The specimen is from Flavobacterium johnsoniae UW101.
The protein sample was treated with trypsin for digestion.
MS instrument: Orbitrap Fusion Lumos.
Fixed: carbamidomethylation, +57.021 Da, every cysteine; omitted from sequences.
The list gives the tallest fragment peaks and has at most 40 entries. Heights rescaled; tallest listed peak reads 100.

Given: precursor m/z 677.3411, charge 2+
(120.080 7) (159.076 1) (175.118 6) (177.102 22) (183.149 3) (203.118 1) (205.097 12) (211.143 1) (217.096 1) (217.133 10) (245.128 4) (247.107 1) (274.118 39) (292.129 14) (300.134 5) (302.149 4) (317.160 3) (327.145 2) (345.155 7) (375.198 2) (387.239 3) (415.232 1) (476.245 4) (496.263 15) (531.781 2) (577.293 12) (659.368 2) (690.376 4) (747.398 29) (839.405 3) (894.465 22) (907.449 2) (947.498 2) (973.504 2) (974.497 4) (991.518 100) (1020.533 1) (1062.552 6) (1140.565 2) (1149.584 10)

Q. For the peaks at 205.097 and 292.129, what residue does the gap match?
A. Peak-to-peak difference 87.032; matches serine (S), residue mass 87.032.

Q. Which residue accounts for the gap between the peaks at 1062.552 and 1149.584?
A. The two peaks differ by 87.032; this matches serine (S), residue mass 87.032.

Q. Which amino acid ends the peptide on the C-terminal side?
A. R, arginine.

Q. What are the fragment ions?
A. 175.118 (y1), 375.198 (y3), 476.245 (y4), 577.293 (y5), 690.376 (y6), 747.398 (y7), 894.465 (y8), 991.518 (y9), 496.263 (y9^2), 1062.552 (y10), 531.781 (y10^2), 1149.584 (y11), 205.097 (b2), 292.129 (b3), 973.504 (y9-18), 974.497 (y9-17), 274.118 (b3-18), 345.155 (b4-18), 177.102 (a2), 159.076 (internal SA), 217.133 (internal PF-28), 245.128 (internal PF), 302.149 (internal PFG), 415.232 (internal PFGL), 120.080 (immonium F)

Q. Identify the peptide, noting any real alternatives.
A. GFSAPFGLTTAER
Estimated probability: 0.99
Alternatives: none in contention